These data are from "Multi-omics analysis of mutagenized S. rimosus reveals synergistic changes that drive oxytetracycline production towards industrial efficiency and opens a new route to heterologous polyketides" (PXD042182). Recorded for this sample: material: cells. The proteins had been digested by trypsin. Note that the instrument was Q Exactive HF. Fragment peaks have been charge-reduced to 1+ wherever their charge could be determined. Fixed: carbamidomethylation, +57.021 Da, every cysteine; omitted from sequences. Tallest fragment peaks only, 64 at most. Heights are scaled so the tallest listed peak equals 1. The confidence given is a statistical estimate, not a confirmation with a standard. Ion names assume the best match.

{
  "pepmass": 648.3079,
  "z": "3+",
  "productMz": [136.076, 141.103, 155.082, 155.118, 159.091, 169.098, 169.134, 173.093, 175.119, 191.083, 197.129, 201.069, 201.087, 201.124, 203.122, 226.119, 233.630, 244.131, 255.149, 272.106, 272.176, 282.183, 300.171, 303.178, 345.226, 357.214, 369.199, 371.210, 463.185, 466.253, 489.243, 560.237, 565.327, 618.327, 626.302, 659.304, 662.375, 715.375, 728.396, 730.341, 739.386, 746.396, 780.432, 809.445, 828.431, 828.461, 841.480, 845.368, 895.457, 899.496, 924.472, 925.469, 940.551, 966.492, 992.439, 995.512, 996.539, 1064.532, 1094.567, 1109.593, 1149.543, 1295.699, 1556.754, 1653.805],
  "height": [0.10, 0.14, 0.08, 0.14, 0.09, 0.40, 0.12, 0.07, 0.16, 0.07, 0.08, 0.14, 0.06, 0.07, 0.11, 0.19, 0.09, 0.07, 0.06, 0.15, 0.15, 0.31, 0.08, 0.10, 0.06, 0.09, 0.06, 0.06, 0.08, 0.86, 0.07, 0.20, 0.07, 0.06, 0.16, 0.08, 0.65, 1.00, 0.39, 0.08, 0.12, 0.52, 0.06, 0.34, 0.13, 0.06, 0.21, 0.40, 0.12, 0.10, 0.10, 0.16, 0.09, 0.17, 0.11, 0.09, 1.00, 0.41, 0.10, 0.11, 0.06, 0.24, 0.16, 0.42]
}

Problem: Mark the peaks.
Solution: 175.12 [y1 +R], 369.20 [y3 +HG], 466.25 [y4 +P], 233.63 [y4++], 565.33 [y5 +V], 662.38 [y6 +P], 809.45 [y7 +F], 924.47 [y8 +D], 995.51 [y9 +A], 1094.57 [y10 +V], 1556.75 [y14], 1653.81 [y15 +P], 201.07 [b2-H2O], 272.11 [b3-H2O], 191.08 [a2], 463.19 [int. PSYD], 560.24 [int. PPSYD], 659.30 [int. PPSYDV], 136.08 [imm(Y)]

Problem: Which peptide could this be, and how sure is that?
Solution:
1) MSAPPSYDVADFPVPHGR | very strong

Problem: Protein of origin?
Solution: FeS cluster assembly protein SufD (sufD, A0ABY3Z9H1), residues 29 to 46.